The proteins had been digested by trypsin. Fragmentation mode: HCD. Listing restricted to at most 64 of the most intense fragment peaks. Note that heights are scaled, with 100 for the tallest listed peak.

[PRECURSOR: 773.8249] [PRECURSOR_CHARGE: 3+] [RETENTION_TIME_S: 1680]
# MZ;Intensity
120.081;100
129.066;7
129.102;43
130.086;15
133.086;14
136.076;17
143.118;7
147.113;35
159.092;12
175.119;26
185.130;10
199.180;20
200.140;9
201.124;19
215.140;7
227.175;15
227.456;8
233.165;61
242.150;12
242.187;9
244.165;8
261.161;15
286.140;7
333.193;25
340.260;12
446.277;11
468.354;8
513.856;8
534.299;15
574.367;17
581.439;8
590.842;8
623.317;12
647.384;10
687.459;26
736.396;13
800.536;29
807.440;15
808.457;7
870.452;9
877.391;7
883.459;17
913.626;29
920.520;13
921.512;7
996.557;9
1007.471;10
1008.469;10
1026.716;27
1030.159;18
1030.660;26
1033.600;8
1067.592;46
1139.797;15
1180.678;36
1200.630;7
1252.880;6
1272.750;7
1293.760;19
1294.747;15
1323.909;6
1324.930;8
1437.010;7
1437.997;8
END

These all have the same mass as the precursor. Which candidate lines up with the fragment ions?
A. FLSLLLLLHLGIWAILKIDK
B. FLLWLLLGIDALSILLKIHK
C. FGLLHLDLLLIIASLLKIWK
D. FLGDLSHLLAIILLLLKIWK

D
Matched b and y ions stand at 6 for A, 3 for B, 6 for C and 22 for D.

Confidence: confident, 99%
Explained peaks:
  147.113 y1
  333.193 y2
  446.277 y3
  574.367 y4
  687.459 y5
  800.536 y6
  913.626 y7
  1026.716 y8
  513.856 y8 2+
  1139.797 y9
  1252.880 y10
  1323.909 y11
  1437.010 y12
  1030.159 y18 2+
  261.161 b2
  996.557 b9
  1067.592 b10
  534.299 b10 2+
  1180.678 b11
  590.842 b11 2+
  1293.760 b12
  647.384 b12 2+
  129.102 y1-H2O
  130.086 y1-NH3
  233.165 a2
  185.130 int. LA
  199.180 int. LL-CO
  201.124 int. LS
  227.175 int. LL
  242.187 int. LK
  286.140 int. LGD
  340.260 int. IIL
  468.354 int. LLLK
  120.081 Imm-F
  159.092 Imm-W
  1030.660 y18 2+ isotope